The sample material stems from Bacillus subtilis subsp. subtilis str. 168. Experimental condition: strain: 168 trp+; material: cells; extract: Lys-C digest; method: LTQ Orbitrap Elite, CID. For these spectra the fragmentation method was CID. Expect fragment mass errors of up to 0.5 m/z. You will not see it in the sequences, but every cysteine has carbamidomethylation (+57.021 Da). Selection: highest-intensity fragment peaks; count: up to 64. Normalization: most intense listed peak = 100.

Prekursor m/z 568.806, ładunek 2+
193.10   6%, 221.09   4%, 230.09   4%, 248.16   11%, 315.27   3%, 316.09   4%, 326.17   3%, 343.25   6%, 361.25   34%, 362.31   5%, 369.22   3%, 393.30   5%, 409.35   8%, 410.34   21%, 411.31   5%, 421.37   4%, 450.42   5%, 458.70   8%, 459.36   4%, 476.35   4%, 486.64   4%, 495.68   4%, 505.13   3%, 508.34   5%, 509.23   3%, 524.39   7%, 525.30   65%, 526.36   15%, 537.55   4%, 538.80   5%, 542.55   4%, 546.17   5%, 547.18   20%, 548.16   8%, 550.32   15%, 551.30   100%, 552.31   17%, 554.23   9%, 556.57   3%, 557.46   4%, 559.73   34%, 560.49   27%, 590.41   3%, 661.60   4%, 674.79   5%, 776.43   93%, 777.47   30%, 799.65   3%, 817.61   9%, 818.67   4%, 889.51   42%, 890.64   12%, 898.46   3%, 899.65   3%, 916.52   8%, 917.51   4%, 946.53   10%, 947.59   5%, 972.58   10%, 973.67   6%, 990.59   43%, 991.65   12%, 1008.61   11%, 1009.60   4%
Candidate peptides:
- GYVNRADLTK - firm
Modifications: none
Chemical formula: C49H81N15O16
Monoisotopic mass: 1135.5986 Da
Share of listed intensity explained: 45%
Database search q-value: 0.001
Species: Bacillus subtilis
Order not shown by the fragments: G1-Y2, N4-R5
Annotated peaks: 193.10: a2; 221.09: b2; 248.16: y2; 361.25: y3; 362.31: y3+i; 409.35: y7^2; 476.35: y4; 559.73: p-H2O^2; 590.41: b5; 776.43: b7; 777.47: b7+i; 817.61: y7; 818.67: y7+i; 889.51: b8; 890.64: b8+i; 916.52: y8; 917.51: y8+i; 972.58: b9-H2O; 990.59: b9; 991.65: b9+i